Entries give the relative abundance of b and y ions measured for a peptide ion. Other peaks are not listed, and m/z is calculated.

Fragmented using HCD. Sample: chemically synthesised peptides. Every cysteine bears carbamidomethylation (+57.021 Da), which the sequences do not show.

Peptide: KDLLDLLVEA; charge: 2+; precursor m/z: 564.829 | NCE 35
[219.098, 28] [y2]
[244.129, 8] [b2]
[318.166, 10] [y3]
[349.708, 2] [b6²⁺]
[357.213, 12] [b3]
[406.250, 4] [b7²⁺]
[470.297, 12] [b4]
[585.324, 22] [b5]
[698.408, 58] [b6]
[811.492, 100] [b7]
[910.561, 50] [b8]
[1039.603, 4] [b9]

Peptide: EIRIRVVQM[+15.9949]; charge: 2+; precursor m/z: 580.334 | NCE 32
[166.053, 32] [y1]
[243.134, 4] [b2]
[294.112, 9] [y2]
[334.714, 11] [b5²⁺]
[384.248, 4] [b6²⁺]
[393.180, 2] [y3]
[399.235, 8] [b3]
[433.782, 13] [b7²⁺]
[459.271, 2] [y7²⁺]
[497.811, 53] [b8²⁺]
[512.319, 6] [b4]
[515.813, 100] [y8²⁺]
[648.350, 4] [y5]
[668.420, 2] [b5]
[761.434, 9] [y6]
[994.616, 2] [b8]

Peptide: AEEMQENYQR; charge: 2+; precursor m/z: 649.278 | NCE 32
[175.119, 25] [y1]
[201.087, 100] [b2]
[303.178, 20] [y2]
[330.130, 58] [b3]
[419.196, 1] [y6²⁺]
[461.170, 5] [b4]
[466.241, 22] [y3]
[484.716, 4] [y7²⁺]
[580.284, 44] [y4]
[709.326, 74] [y5]
[718.271, 1] [b6]
[837.385, 92] [y6]
[968.425, 69] [y7]
[1097.468, 54] [y8]

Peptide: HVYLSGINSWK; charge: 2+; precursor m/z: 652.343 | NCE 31
[147.113, 9] [y1]
[237.135, 100] [b2]
[333.192, 10] [y2]
[400.198, 15] [b3]
[420.224, 10] [y3]
[486.251, 2] [b9²⁺]
[513.282, 6] [b4]
[534.267, 17] [y4]
[600.314, 3] [b5]
[647.351, 3] [y5]
[657.336, 5] [b6]
[704.373, 10] [y6]
[770.420, 7] [b7]
[791.405, 25] [y7]
[884.462, 4] [b8]
[904.489, 19] [y8]
[971.495, 7] [b9]
[1067.552, 93] [y9]
[1157.574, 1] [b10]
[1166.620, 20] [y10]

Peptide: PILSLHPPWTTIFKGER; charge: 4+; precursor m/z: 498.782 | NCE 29
[175.119, 7] [y1]
[211.144, 22] [b2]
[245.143, 4] [y4²⁺]
[318.677, 12] [y5²⁺]
[324.228, 5] [b3]
[331.205, 10] [b6²⁺]
[361.183, 22] [y3]
[375.219, 4] [y6²⁺]
[379.732, 2] [b7²⁺]
[411.260, 7] [b4]
[412.224, 7] [y10³⁺]
[425.743, 1] [y7²⁺]
[444.575, 76] [y11³⁺]
[476.267, 3] [y8²⁺]
[489.278, 18] [y4]
[490.261, 14] [y12³⁺]
[521.298, 1] [b9²⁺]
[524.344, 5] [b5]
[527.956, 2] [y13³⁺]
[556.967, 17] [y14³⁺]
[569.306, 6] [y9²⁺]
[571.821, 2] [b10²⁺]
[594.661, 78] [y15³⁺]
[617.833, 30] [y10²⁺]
[622.345, 4] [b11²⁺]
[632.356, 29] [y16³⁺]
[636.346, 28] [y5]
[661.403, 17] [b6]
[666.359, 100] [y11²⁺]
[734.888, 8] [y12²⁺]
[749.430, 5] [y6]
[791.430, 1] [y13²⁺]
[834.946, 8] [y14²⁺]
[850.478, 5] [y7]
[891.489, 2] [y15²⁺]
[951.526, 5] [y8]
[1137.605, 2] [y9]
[1234.658, 2] [y10]
[1243.683, 2] [b11]
[1331.711, 2] [y11]

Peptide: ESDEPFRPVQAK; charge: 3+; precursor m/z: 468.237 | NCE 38
[147.113, 37] [y1]
[217.082, 19] [b2]
[218.150, 33] [y2]
[271.668, 2] [y5²⁺]
[332.109, 4] [b3]
[346.208, 7] [y3]
[349.719, 14] [y6²⁺]
[423.253, 15] [y7²⁺]
[445.277, 3] [y4]
[471.780, 100] [y8²⁺]
[536.301, 8] [y9²⁺]
[542.330, 23] [y5]
[593.814, 6] [y10²⁺]
[637.330, 3] [y11²⁺]
[698.431, 11] [y6]
[845.499, 14] [y7]
[942.552, 16] [y8]

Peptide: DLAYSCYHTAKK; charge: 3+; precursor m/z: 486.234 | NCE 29
[147.113, 50] [y1]
[229.118, 44] [b2]
[275.208, 5] [y2]
[300.155, 9] [b3]
[454.226, 15] [y7²⁺]
[497.742, 39] [y8²⁺]
[579.274, 47] [y9²⁺]
[584.352, 6] [y5]
[614.793, 100] [y10²⁺]
[655.795, 4] [b11²⁺]
[747.415, 4] [y6]
[907.445, 4] [y7]
[994.477, 13] [y8]

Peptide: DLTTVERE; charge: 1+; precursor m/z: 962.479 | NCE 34
[148.060, 2] [y1]
[229.118, 19] [b2]
[304.162, 41] [y2]
[330.166, 15] [b3]
[431.214, 13] [b4]
[433.204, 7] [y3]
[530.282, 5] [b5]
[532.273, 6] [y4]
[633.320, 5] [y5]
[659.325, 3] [b6]
[734.368, 5] [y6]
[815.426, 20] [b7]
[847.452, 100] [y7]

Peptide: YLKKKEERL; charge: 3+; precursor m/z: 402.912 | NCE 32
[288.203, 10] [y2]
[337.695, 8] [y5²⁺]
[401.743, 32] [y6²⁺]
[417.246, 30] [y3]
[465.790, 100] [y7²⁺]
[522.332, 50] [y8²⁺]
[546.288, 45] [y4]
[674.383, 90] [y5]
[802.478, 92] [y6]
[930.573, 5] [y7]